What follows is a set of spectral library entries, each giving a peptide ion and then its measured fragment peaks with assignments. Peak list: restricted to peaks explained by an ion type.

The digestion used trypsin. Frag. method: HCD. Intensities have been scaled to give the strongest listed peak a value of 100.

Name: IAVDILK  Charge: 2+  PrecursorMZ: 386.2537
84.081	9% K-NH3 immonium
86.097	100% L/I immonium
129.102	14% y1-H2O
130.087	5% y1-NH3
147.113	16% y1
157.134	11% a2
185.128	10% b2
260.197	15% y2
286.139	10% internal-AVD
328.189	6% internal-VDI
371.229	4% a4
373.282	4% y3
399.225	6% b4
488.307	4% y4
587.382	9% y5
658.415	27% y6
P(correct): 0.99

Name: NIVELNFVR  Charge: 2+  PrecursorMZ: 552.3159
120.081	12% F immonium
158.092	1% y1-NH3
175.119	11% y1
185.165	3% internal-IV-CO
200.140	100% a2
201.123	4% internal-VE-CO
211.107	1% b2-NH3
213.160	2% internal-IV
228.135	26% b2
229.117	3% internal-VE
274.188	2% y2
327.202	4% b3
357.179	2% internal-ELN
404.231	2% y3-NH3
518.276	2% y4-NH3
535.298	6% y4
648.384	22% y5
759.418	3% y6-H2O
777.425	39% y6
876.497	84% y7
P(correct): 0.99

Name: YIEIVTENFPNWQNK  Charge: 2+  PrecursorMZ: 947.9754
159.092	12% W immonium
215.140	20% internal-IE-CO
243.136	17% internal-IE
249.160	100% a2
261.156	20% y2
277.156	78% b2
406.198	80% b3
519.284	27% b4
769.361	20% y6-NH3
786.387	94% y6
1047.502	26% y8
1176.542	20% y9
1277.597	59% y10
1376.654	34% y11
1618.801	14% y13
P(correct): 0.99

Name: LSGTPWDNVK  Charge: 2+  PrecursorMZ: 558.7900
129.102	26% y1-H2O
130.087	12% y1-NH3
131.082	9% internal-GT-CO
141.067	4% internal-GT-H2O
147.113	23% y1
159.076	9% internal-GT
159.091	5% W immonium
173.129	40% a2
183.113	6% b2-H2O
201.124	42% b2
230.079	4% internal-DN
240.135	22% b3-H2O
246.108	6% internal-SGT
256.145	4% internal-PW-CO
258.146	9% b3
284.138	5% internal-PW
331.198	6% a4
341.183	7% b4-H2O
359.194	8% b4
360.225	12% y3
379.697	24% y6 2+
399.169	8% internal-PWD
421.214	5% y7-H2O 2+
449.725	6% y8-H2O 2+
450.217	4% y8-NH3 2+
475.252	12% y4
493.241	6% y9-H2O 2+
513.211	10% internal-PWDN
549.783	4% precursor-H2O 2+
550.273	3% precursor-NH3 2+
612.279	16% internal-PWDNV
661.334	15% y5
741.353	6% y6-NH3
758.385	100% y6
859.437	4% y7
898.450	8% y8-H2O
916.455	33% y8
1003.488	32% y9
P(correct): 0.99

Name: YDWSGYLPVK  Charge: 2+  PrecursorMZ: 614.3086
129.102	28% y1-H2O
130.086	13% y1-NH3
136.076	100% Y immonium
147.113	35% y1
159.092	72% W immonium
169.134	13% internal-PV-CO
197.129	11% internal-PV
246.183	5% y2
251.104	13% a2
274.119	6% internal-WS
279.097	16% b2
308.125	8% internal-SGY
325.226	5% y3-H2O
343.235	63% y3
456.319	9% y4
676.402	19% y6
746.411	4% y7-NH3
763.436	31% y7
949.515	19% y8
1064.544	5% y9
P(correct): 0.99

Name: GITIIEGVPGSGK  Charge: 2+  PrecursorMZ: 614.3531
129.103	17% y1-H2O
130.087	10% y1-NH3
143.118	19% a2
147.113	19% y1
155.081	4% internal-PG
171.113	12% b2
187.145	21% internal-IT-CO
197.131	3% internal-VP
199.181	7% internal-II-CO
204.135	5% y2
215.140	15% internal-IT
227.176	8% internal-II
244.165	24% a3
254.150	30% b3-H2O
272.162	37% b3
273.160	4% y3-H2O
299.137	6% internal-PGSG
367.237	16% b4-H2O
383.191	3% internal-EGVP
385.247	9% b4
427.233	9% y5-H2O
428.220	4% y5-NH3
445.242	100% y5
544.311	7% y6
601.334	20% y7
712.366	5% y8-H2O
730.375	26% y8
843.462	31% y9
956.539	7% y10
1057.583	4% y11
P(correct): 0.99